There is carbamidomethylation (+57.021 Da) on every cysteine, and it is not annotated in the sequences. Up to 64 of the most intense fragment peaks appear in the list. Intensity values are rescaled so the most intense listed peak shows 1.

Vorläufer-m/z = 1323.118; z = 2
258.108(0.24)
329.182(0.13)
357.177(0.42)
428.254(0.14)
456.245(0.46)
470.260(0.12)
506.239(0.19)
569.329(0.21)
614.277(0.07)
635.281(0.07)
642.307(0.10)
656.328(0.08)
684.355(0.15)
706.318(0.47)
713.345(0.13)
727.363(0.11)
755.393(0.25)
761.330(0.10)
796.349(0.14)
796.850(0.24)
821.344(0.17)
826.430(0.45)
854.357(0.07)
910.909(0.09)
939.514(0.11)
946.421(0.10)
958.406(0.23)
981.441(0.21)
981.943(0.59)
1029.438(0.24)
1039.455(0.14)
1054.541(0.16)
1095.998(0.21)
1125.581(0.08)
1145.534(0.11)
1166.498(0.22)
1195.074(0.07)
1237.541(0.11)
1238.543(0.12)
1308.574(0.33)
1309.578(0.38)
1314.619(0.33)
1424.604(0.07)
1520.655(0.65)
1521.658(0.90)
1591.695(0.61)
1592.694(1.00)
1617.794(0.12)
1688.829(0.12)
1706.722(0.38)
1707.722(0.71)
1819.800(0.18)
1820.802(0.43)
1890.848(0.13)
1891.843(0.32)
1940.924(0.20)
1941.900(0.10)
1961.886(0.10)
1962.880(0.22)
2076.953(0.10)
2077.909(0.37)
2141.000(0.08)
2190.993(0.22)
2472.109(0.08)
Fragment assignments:
* 506.239 = y4+
* 635.281 = y5+
* 706.318 = y6+
* 821.344 = y7+
* 958.406 = y8+
* 1029.438 = y9+
* 1166.498 = y10+
* 1237.541 = y11+
* 1308.574 = y12+
* 1520.655 = y14+
* 1591.695 = y15+
* 796.349 = y15++
* 1706.722 = y16+
* 1819.800 = y17+
* 1890.848 = y18+
* 1961.886 = y19+
* 981.441 = y19++
* 258.108 = b3+
* 357.177 = b4+
* 456.245 = b5+
* 569.329 = b6+
* 684.355 = b7+
* 755.393 = b8+
* 826.430 = b9+
* 939.514 = b10+
* 1054.541 = b11+
* 1125.581 = b12+
* 329.182 = a4+
* 796.850 = y15++ iso1
* 1238.543 = y11+ iso1
* 1309.578 = y12+ iso1
* 1521.658 = y14+ iso1
* 1592.694 = y15+ iso1
* 1707.722 = y16+ iso1
* 1962.880 = y19+ iso1
Interpretation: AGEVVIDAAIDAPDAAHAHDAEAMER (0.99)
Elemental formula: C110H173N33O41S; Bond coverage: 19 of 25; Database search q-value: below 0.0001; Precursor neutral mass: 2644.221 Da; Stretches of unproven order: A1-E3, P13-D14, A23-R26

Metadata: Derived from Methylocystis hydrogenophila. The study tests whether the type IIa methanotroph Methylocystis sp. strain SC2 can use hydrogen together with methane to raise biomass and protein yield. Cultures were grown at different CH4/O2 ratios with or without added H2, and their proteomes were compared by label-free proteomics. Conditions of this sample: strain: SC2; material: cells. Cleavage enzyme: trypsin. Data acquired on Q Exactive.